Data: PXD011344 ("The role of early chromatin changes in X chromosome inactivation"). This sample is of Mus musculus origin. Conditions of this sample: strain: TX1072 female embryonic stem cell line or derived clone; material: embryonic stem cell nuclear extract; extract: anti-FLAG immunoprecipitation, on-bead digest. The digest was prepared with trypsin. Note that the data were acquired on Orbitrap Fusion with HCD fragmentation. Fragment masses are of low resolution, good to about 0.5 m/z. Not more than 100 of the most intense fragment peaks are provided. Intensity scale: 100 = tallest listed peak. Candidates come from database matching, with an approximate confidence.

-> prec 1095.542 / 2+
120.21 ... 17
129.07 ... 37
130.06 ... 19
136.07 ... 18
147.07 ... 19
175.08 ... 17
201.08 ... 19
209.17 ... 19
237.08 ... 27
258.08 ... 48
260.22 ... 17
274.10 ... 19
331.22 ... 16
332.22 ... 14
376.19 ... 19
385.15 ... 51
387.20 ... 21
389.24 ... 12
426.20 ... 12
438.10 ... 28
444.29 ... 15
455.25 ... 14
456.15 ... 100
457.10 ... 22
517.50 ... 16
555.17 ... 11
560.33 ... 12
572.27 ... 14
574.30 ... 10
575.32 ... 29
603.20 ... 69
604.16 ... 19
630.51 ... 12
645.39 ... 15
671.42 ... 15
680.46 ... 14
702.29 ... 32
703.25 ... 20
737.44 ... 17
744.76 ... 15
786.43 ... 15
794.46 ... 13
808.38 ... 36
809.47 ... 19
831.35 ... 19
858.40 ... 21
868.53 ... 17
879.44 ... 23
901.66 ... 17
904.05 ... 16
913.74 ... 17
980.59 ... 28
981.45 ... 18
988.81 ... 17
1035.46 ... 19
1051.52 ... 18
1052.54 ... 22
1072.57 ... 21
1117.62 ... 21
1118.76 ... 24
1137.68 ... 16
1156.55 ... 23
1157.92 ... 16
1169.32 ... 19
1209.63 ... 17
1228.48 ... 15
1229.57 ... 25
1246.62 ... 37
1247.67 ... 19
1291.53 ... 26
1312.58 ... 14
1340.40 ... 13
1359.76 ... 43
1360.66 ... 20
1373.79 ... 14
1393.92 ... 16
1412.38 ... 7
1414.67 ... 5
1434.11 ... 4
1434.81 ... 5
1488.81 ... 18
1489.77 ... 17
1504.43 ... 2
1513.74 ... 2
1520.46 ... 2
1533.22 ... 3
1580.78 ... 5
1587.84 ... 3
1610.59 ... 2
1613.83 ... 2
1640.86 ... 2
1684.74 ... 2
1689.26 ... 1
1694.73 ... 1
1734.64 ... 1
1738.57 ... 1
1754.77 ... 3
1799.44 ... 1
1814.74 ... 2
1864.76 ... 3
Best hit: [Gln->pyro-Glu]-QSGEAFVELESEDDVKLALK, 99%
Formula: C96H152N22O36 | Bond coverage: 15 of 19 | Precursor neutral mass: 2189.069 Da
Annotated peaks: 456.15 is b5 | 603.20 is b6 | 385.15 is b4 | 1359.76 is y12 | 1246.62 is y11 | 129.07 is y1-H2O | 702.29 is b7 | 575.32 is a6 | 438.10 is b5-H2O | 1229.57 is y11-NH3 | 457.10 is b5 iso1 | 1117.62 is y10 | 1360.66 is y12 iso1 | 604.16 is b6 iso1 | 831.35 is b8 | 1247.67 is y11 iso1 | 147.07 is y1 | 1488.81 is y13 | 901.66 is y8 | 260.22 is y2 | 1489.77 is y13 iso1 | 120.21 is immonium F | 331.22 is y3 | 444.29 is y4 | 786.43 is y7 | 671.42 is y6 | 680.46 is y12++ | 572.27 is y5 | 794.46 is y14++ | 426.20 is y4-H2O | 1587.84 is y14